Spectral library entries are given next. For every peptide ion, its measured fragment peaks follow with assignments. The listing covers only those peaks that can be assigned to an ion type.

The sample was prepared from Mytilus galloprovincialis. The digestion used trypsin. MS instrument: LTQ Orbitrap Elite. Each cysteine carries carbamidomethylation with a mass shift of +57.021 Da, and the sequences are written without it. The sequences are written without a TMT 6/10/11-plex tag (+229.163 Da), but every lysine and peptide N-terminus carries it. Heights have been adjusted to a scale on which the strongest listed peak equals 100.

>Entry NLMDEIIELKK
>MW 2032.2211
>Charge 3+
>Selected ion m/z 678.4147
# M/Z,Abund,label
230.170,100,tag ion
316.217,10,a1
344.212,35,b1
376.276,30,y1
429.301,16,a2
457.296,29,b2
588.334,21,b3
703.361,51,b4
733.534,21,y2
832.405,73,b5
846.616,15,y3
917.489,18,a6
945.490,68,b6
975.661,31,y4
1058.562,25,b7
1088.741,37,y5
1187.612,25,b8
1201.821,14,y6
Reliability: 0.99

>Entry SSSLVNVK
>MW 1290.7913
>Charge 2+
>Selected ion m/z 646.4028
# M/Z,Abund,label
230.170,100,tag ion
289.207,8,a1
317.202,19,b1
376.236,3,a2
376.275,38,y1
404.234,6,b2
463.271,9,a3
473.255,3,b3-H2O
475.343,16,y2
491.265,30,b3
576.355,21,a4
586.337,5,b4-H2O
589.386,24,y3
604.349,35,b4
675.422,7,a5
688.454,22,y4
703.416,33,b5
789.464,5,a6
817.459,47,b6
916.527,16,b7
975.598,6,y7
1291.794,24,parent
Reliability: 0.99

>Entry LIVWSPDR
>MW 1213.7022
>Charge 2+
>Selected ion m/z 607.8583
# M/Z,Abund,label
158.093,10,y1-NH3
175.119,100,y1
213.087,11,int. PD
230.170,99,tag ion
273.120,15,y2-NH3
315.259,38,a1
343.255,65,b1
370.172,52,y3-NH3
387.199,20,y3
456.339,64,b2
457.204,18,y4-NH3
474.231,13,y4
555.407,88,b3
660.312,22,y5
741.485,28,b4
759.379,29,y6
828.518,29,b5
872.464,65,y7
Reliability: 0.99

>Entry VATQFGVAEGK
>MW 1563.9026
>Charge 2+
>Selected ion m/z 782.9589
# M/Z,Abund,label
230.170,100,tag ion
301.244,27,a1
329.239,21,b1
376.275,13,y1
400.275,11,b2
501.324,14,b3
562.340,7,y3
574.321,8,y9-H2O++
629.382,8,b4
633.377,15,y4
789.460,12,y6
833.469,25,b6
932.540,12,b7
1236.667,15,y10
Reliability: 0.99